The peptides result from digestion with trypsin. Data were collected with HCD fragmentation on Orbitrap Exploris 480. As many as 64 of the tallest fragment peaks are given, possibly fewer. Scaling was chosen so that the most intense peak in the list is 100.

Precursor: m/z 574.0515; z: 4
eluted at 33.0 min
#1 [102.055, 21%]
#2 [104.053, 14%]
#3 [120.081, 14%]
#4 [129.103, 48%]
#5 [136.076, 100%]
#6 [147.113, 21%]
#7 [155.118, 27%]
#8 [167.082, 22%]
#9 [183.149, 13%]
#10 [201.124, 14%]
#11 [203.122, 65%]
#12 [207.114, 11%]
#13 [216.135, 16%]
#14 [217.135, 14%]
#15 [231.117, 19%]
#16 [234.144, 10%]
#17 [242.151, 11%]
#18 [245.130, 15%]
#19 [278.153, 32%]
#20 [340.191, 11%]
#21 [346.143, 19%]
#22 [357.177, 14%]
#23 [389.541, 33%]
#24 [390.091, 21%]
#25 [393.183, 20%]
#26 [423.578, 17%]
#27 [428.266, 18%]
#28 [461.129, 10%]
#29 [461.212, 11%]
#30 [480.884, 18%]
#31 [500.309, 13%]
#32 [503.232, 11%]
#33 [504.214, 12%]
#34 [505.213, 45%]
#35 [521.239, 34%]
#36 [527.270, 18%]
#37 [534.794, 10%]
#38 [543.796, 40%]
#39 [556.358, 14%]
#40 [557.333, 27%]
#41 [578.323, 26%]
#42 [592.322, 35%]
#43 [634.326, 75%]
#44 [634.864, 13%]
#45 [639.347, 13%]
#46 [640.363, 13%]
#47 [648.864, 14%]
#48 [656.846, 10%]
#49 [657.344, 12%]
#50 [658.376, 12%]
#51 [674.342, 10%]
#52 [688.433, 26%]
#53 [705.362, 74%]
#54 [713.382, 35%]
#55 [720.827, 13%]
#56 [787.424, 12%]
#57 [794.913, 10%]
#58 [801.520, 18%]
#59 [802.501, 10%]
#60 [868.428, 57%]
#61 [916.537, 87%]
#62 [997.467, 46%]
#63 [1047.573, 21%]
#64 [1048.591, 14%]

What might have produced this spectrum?
ISKTDLEGKNPLEYALQDMK (99%)

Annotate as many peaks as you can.
y1	147.113
y2	278.153
y3	393.183
y4	521.239
y5	634.326
y6	705.362
y7	868.428
y8	997.467
b2	201.124
b6	658.376
b7	787.424
b10^2+	543.796
b11^2+	592.322
b12^2+	648.864
b13^2+	713.382
b14^2+	794.913
y1-H2O	129.103
y4-H2O	503.232
y4-NH3	504.214
b6-H2O	640.363
b10-H2O^2+	534.794
internal SK	216.135
internal LQ	242.151
internal LQD	357.177
Imm-E	102.055
Imm-M	104.053
Imm-Y	136.076

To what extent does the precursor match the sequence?
Error in ppm: +4.2 (calculated m/z 574.0491).